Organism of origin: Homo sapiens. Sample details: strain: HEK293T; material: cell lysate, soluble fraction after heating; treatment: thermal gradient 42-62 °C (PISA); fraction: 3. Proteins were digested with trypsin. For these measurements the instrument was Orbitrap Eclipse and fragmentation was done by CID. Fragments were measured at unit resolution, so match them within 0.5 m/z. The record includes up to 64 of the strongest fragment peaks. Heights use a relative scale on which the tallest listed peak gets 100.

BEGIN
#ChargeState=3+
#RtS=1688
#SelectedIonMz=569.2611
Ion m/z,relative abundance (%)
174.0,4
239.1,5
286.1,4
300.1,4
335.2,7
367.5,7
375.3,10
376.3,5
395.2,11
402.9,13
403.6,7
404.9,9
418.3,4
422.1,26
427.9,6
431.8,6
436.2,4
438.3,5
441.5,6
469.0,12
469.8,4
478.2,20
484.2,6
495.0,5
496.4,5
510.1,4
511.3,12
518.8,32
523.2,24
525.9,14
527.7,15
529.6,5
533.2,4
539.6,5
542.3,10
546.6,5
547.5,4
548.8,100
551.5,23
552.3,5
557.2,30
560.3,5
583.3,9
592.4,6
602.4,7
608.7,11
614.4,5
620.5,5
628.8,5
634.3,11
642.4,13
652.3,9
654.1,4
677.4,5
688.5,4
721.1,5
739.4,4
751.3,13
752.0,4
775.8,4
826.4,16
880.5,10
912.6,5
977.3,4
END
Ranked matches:
1. (+304.21)-LDSMESSETSC(+57.02)R: 99%
Modifications: a TMTpro tag on the N-terminus and carbamidomethylation on C11; Chemical formula: C60[13C]7H113N17[15N]2O28S2; Precursor error: -0.3 ppm; Bonds covered: 9 of 11; Protein: 5'-AMP-activated protein kinase subunit beta-2 (PRKAB2, O43741); Protein positions: 168-179; Species: Homo sapiens; Observed mass: 1704.761 Da; Residues whose order the peaks leave open: D2-S3, C11-R12
Assigned peaks: y2 335.2 | y3 422.1 | y4 523.2 | y5 652.3 | y6 739.4 | y7 826.4 | y8++ 478.2 | b1 418.3 | b3 620.5 | b4 751.3 | b5 880.5 | b6++ 484.2 | b7++ 527.7 | y7-H2O++ 404.9 | b3-H2O 602.4 | b7-H2O++ 518.8 | b8-H2O++ 583.3